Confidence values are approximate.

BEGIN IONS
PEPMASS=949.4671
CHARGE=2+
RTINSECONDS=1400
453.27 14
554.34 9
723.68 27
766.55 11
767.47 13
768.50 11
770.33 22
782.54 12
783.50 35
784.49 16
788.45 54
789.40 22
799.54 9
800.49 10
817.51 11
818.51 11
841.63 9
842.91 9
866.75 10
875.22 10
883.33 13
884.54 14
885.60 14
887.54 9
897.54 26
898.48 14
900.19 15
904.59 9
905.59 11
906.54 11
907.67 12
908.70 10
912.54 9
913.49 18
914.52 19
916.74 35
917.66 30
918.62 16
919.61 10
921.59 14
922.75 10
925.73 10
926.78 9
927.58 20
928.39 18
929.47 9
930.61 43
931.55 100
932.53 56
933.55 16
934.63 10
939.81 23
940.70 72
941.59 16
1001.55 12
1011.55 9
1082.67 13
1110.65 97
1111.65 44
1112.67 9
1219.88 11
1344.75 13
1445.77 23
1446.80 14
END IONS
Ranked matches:
- AALQERLDNVPHTPSSY	90%
Monoisotopic mass: 1896.9330 Da
Precursor error: -7.0 ppm
Bond coverage: 6 of 16
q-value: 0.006
From protein: Nucleosome assembly protein 1-like 4 (NAP1L4, Q99733)
Position in protein: 39-55
Order not fixed by the main ion series: A1-L7, P11-H12, P14-Y17
Explained peaks:
- 453.27: y4
- 554.34: y5
- 770.33: y7-18
- 782.54: b7
- 788.45: y7
- 789.40: y7 13C
- 887.54: y8
- 897.54: b8
- 898.48: b8 13C
- 940.70: parent-18^2
- 1001.55: y9
- 1011.55: b9
- 1110.65: b10
- 1111.65: b10 13C
- 1344.75: b12
- 1445.77: b13
- 1446.80: b13 13C

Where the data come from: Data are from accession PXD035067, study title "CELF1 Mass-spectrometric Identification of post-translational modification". Organism: Homo sapiens. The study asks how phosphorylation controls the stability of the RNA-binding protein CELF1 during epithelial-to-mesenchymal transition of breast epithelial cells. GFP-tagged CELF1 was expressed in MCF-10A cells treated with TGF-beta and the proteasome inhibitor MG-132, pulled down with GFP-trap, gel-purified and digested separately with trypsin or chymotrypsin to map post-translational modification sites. GFP-trap immunoprecipitation of GFP-CELF1, SDS-PAGE gel excision (50-120 kDa), trypsin or chymotrypsin digestion; nano-LC C18 45 min gradient, Orbitrap Fusion Lumos DDA top 30, CID ion trap MS/MS; Mascot search with phospho and GlyGly modifications. Sample details: strain: MCF-10A; material: cells, GFP-CELF1 immunoprecipitate gel band; genotype: overexpression of GFP-tagged wild-type CELF1; extract: chymotrypsin digest. Protein digestion was performed with chymotrypsin. Mass spectrometer Orbitrap Fusion Lumos, fragmentation CID. Fragment m/z values are accurate only to about 0.5.